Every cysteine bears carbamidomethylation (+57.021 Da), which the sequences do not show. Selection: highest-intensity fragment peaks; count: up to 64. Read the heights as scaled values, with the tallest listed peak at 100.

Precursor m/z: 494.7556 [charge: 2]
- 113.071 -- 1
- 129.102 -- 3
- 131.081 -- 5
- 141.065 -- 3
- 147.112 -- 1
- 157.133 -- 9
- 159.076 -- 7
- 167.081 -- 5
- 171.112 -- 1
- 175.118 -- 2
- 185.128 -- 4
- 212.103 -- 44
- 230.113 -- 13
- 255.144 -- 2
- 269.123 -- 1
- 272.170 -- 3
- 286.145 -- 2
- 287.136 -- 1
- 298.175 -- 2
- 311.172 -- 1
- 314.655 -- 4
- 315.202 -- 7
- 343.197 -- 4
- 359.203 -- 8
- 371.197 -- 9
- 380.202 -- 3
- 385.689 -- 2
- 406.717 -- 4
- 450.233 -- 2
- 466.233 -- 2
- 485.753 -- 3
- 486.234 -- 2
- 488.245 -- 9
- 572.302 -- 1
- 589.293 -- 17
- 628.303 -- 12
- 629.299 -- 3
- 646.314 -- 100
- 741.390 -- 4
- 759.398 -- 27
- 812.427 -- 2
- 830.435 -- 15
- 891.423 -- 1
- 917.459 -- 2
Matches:
- ASALGTESPR (99%)
Modified residues: none; Elemental formula: C40H69N13O16; Precursor mass error: -1.9 ppm; Bonds covered: 9 of 9; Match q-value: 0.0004; Residues the ladder does not order: none
Labelled peaks:
- 113.071 -- 1 <unassigned>
- 129.102 -- 3 <unassigned>
- 131.081 -- 5 <a2>
- 141.065 -- 3 <b2-H2O>
- 147.112 -- 1 <unassigned>
- 157.133 -- 9 <internal-AL-CO>
- 159.076 -- 7 <b2>
- 167.081 -- 5 <unassigned>
- 171.112 -- 1 <internal-LG>
- 175.118 -- 2 <y1>
- 185.128 -- 4 <internal-AL>
- 212.103 -- 44 <b3-H2O>
- 230.113 -- 13 <b3>
- 255.144 -- 2 <y2-NH3>
- 269.123 -- 1 <unassigned>
- 272.170 -- 3 <y2>
- 286.145 -- 2 <y5-H2O^2>
- 287.136 -- 1 <unassigned>
- 298.175 -- 2 <unassigned>
- 311.172 -- 1 <unassigned>
- 314.655 -- 4 <y6-H2O^2>
- 315.202 -- 7 <a4>
- 343.197 -- 4 <b4>
- 359.203 -- 8 <y3>
- 371.197 -- 9 <y7-H2O^2>
- 380.202 -- 3 <y7^2>
- 385.689 -- 2 <unassigned>
- 406.717 -- 4 <y8-H2O^2>
- 450.233 -- 2 <y9-H2O^2>
- 466.233 -- 2 <unassigned>
- 485.753 -- 3 <parent-H2O^2>
- 486.234 -- 2 <unassigned>
- 488.245 -- 9 <y4>
- 572.302 -- 1 <unassigned>
- 589.293 -- 17 <y5>
- 628.303 -- 12 <y6-H2O>
- 629.299 -- 3 <y6-H2O 13C>
- 646.314 -- 100 <y6>
- 741.390 -- 4 <y7-H2O>
- 759.398 -- 27 <y7>
- 812.427 -- 2 <y8-H2O>
- 830.435 -- 15 <y8>
- 891.423 -- 1 <unassigned>
- 917.459 -- 2 <y9>

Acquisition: Recorded for this sample: run type: standard; material: synthetic tryptic peptide pool. MS/MS on Orbitrap Fusion ETD, fragmentation by HCD. These are synthetic peptides, not a digest.